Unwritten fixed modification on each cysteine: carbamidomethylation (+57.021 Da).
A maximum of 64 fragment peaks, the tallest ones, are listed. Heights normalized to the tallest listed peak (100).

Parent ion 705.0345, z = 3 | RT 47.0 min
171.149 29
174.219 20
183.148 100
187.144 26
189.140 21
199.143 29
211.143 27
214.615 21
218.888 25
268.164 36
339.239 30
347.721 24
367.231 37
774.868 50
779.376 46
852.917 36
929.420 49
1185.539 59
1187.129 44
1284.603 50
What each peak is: 171.149 a2 | 199.143 b2 | 268.164 int(PLG) | 367.231 int(VPLG) | 774.868 y12(2+) | 929.420 y7 | 1185.539 y9 | 1284.603 y10
Best match: VVPLGVYTVQQCHTNIER, 90%
Mods: only the fixed ones
Calculated mass: 2112.0786 Da
Precursor mass error: +1.4 ppm
Intensity explained: 45%
Bonds covered: 5 of 17
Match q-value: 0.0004
Organism: Paramecium tetraurelia
Measured neutral mass: 2112.082 Da
Residues the ladder does not order: P3-V6, Y7-T8, C12-R18

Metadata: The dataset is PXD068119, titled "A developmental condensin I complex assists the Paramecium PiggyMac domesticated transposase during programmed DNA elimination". The material is from Paramecium tetraurelia. Enzymatic digestion was performed using trypsin. Mass spectrometer used: timsTOF Pro 2.